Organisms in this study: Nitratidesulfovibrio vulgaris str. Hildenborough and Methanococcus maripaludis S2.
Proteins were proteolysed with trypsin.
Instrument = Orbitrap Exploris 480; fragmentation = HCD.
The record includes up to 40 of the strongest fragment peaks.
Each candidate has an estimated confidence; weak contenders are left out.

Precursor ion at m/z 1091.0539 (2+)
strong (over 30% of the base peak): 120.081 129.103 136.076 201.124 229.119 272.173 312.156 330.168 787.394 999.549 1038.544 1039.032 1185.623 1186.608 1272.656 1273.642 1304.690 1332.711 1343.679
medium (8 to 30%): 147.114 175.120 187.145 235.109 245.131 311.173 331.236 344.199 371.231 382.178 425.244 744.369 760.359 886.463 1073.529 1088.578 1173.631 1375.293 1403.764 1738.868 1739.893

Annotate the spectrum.
175.12 y1 +R, 272.17 y2 +P, 787.39 y6, 886.46 y7 +V, 999.55 y8 +L, 1185.62 y9 +W, 1272.66 y10 +S, 235.11 b2 +YA, 382.18 b3 +F, 120.08 Imm-F, 136.08 Imm-Y

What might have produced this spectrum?
YAFVEDLASWLVTNYHPR [99%]

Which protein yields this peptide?
Uncharacterized protein (DVU_1005, Q72DC4, Nitratidesulfovibrio vulgaris), residues 127 to 144.